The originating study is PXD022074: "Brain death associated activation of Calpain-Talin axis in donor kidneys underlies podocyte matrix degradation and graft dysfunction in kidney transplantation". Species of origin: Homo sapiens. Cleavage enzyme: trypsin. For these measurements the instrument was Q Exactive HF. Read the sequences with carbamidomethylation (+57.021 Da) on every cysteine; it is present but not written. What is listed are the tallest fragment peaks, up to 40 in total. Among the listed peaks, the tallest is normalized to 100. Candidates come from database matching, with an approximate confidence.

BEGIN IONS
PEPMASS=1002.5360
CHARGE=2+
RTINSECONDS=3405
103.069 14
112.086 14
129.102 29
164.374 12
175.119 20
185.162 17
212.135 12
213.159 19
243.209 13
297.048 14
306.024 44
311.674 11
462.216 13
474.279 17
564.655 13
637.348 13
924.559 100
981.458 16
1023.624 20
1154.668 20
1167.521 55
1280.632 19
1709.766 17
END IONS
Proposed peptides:
* IMESFKNMVPQQALVIR	fairly high
PTMs: none | Formula: C89H150N24O24S2 | Explained intensity: 36% | Observed mass: 2003.057 Da | Stretches of unproven order: I1-N7, P10-I16
Assignments:
mz,ion
112.086,imm(R-NH3)
175.119,y1
924.559,y8
981.458,b8
1023.624,y9
1154.668,y10